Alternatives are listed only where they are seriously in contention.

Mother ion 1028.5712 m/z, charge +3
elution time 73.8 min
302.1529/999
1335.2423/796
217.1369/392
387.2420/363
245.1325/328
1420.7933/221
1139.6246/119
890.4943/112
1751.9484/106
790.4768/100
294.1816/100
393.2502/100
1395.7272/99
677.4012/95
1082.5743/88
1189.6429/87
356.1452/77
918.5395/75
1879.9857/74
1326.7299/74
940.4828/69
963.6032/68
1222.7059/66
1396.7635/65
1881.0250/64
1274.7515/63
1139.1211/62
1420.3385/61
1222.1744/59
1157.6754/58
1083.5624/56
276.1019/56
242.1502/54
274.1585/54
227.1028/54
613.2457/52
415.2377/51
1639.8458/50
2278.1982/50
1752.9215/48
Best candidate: IMGIPEEEQMGLLRVISGVLQLGNIVFK
Match confidence: high
Modifications: none; Chemical formula: C139H235N35O39S2; Share of listed intensity explained: 78%; Bonds covered: 12 of 27; Species: Homo sapiens; Stretches of unproven order: I1-M2, P5-E6, E8-M10, G11-I16, S17-L20, G23-I25, F27-K28
Marked peaks:
294.18: y2 +FK
393.25: y3 +V
677.40: y6 +GNI
790.48: y7 +L
918.54: y8 +Q
1274.75: y12
963.60: y18^2
1157.68: y21^2 +EQM
1222.17: y22^2 +E
1335.24: y24^2 +PE
245.13: b2 +IM
302.15: b3 +G
415.24: b4 +I
1326.73: y24-NH3^2
1879.99: b17-NH3
940.48: b17-NH3^2
1139.12: b21-NH3^2
217.14: a2
274.16: a3
387.24: a4
227.10: PE internal
242.15: LQ internal
356.15: PEE internal
613.25: PEEEQ internal
1139.62: b21-NH3^2 iso1

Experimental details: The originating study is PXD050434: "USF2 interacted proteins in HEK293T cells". The sample derives from Homo sapiens. The digest was prepared with trypsin. Spectra from Orbitrap Exploris 240, fragmentation method HCD.